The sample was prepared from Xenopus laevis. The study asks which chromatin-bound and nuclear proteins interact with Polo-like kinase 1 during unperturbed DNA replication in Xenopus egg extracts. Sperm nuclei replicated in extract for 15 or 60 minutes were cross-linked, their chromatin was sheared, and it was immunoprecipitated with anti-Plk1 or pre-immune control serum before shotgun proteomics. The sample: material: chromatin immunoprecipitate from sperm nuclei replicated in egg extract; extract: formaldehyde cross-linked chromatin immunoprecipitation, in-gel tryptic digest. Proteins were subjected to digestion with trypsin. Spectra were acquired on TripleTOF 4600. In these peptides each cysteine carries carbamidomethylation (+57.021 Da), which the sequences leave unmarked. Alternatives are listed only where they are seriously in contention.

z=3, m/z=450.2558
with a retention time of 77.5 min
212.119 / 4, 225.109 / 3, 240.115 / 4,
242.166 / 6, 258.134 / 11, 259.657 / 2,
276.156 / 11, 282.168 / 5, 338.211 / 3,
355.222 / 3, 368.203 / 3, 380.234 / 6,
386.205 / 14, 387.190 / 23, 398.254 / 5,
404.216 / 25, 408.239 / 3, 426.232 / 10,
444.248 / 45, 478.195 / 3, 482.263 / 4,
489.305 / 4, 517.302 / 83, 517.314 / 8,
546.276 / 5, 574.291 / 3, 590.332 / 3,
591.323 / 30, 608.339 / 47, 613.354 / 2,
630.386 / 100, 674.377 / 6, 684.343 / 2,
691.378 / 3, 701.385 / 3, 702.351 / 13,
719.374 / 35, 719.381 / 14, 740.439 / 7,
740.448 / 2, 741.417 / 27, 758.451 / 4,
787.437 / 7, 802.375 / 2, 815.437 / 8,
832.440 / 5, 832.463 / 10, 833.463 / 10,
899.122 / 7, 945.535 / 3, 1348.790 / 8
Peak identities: y2 (276.156), y3 (404.216), y4 (517.302), y5 (630.386), y6 (758.451), b4 (444.248), b5 (591.323), b6 (719.374), b7 (832.463), b8 (945.535), y3-H2O (386.205), y3-NH3 (387.190), y5-NH3 (613.354), y6-H2O (740.439), y6-NH3 (741.417), b4-H2O (426.232), b5-NH3 (574.291), b6-NH3 (702.351), b7-NH3 (815.437), a6 (691.378), int SDFQ (478.195), b7 iso1 (833.463)
Peptide call: KLSDFQLIQEK - very high, 99%
Modified residues: none
Molecular formula: C61H101N15O19
Error: +4.3 ppm
Matched intensity: 72%
Bond coverage: 6 of 10
Organism: Xenopus laevis
Precursor neutral mass: 1347.746 Da
Order taken from the database: K1-D4, E10-K11